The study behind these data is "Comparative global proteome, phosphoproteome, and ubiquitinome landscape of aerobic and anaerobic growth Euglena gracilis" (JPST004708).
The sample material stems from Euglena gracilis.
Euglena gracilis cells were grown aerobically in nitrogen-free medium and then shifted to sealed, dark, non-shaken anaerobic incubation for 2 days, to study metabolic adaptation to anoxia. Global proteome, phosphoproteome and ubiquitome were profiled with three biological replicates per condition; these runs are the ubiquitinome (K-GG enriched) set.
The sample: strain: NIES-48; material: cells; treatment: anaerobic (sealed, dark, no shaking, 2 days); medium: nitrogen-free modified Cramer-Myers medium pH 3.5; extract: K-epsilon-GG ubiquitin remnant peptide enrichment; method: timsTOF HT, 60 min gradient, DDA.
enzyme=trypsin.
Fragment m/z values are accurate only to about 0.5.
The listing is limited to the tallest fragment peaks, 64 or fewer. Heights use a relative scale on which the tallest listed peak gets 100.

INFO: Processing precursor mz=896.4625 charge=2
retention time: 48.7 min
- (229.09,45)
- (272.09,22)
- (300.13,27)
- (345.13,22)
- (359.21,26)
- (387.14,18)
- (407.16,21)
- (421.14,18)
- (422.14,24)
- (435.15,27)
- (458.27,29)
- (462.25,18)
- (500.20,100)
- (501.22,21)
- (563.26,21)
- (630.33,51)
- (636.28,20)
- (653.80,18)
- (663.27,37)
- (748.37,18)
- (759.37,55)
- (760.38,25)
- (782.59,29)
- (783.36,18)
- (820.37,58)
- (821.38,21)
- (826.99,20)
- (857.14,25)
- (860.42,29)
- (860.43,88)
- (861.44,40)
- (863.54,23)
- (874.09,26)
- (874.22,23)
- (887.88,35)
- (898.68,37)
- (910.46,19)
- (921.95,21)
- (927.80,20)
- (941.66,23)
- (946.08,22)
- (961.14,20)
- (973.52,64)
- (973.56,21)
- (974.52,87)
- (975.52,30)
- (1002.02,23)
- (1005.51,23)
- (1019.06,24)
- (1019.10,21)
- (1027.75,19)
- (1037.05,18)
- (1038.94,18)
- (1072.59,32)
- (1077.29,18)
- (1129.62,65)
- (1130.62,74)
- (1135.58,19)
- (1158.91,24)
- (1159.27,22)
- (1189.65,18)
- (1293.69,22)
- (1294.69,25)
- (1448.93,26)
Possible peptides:
#1 DIAEAYGVLTEDGVALR (prob. 0.99)
Formula: C78H126N20O28; Calculated mass: 1790.9050 Da; Precursor error: +3.0 ppm; From protein: thioredoxin-dependent peroxiredoxin (prx2, W8VVL3); Protein positions: 243-259; Observed mass: 1790.910 Da
Marked peaks:
359.21: y3
458.27: y4
630.33: y6
759.37: y7
860.43: y8
973.52: y9
1072.59: y10
1129.62: y11
782.59: y15^2
229.09: b2
300.13: b3
500.20: b5
663.27: b6
272.09: a3
1005.51: a10
887.88: parent-18^2
501.22: b5 isotope
760.38: y7 isotope
861.44: y8 isotope